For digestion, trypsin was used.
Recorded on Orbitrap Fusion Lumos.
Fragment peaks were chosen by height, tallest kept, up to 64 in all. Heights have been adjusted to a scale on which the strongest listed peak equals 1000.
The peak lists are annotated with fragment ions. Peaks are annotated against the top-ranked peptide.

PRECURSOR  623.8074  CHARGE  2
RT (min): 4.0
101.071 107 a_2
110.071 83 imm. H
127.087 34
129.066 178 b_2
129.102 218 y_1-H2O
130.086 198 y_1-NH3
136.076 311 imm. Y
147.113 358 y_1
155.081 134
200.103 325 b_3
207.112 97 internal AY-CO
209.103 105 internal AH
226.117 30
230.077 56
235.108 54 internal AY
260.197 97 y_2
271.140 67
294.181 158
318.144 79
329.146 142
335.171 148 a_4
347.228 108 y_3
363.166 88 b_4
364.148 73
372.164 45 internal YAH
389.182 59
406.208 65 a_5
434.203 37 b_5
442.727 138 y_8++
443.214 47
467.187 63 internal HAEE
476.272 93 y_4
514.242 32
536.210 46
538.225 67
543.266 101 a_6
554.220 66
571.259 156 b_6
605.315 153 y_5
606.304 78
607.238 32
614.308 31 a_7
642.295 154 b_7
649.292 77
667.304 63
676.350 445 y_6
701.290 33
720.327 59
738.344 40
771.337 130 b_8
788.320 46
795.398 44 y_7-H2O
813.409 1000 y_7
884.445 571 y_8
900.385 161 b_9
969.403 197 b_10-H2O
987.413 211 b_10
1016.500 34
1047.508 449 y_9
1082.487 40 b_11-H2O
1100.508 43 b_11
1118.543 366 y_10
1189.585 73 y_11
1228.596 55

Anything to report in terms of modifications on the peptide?
Negative.

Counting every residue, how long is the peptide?
12 residues.

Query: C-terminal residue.
Lysine, symbol K.

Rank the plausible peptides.
GAAYAHAEESIK (0.99)

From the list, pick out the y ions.
y1, y2, y3, y4, y5, y6, y7, y8, y9, y10 and y11.

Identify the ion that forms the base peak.
mz=813.409; ion=y_7; description=the last 7 residues (HAEESIK), charge 1+

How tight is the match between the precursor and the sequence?
Theory gives m/z 623.8068; the error is then +1.0 ppm.

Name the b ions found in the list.
b2, b3, b4, b5, b6, b7, b8, b9, b10 and b11.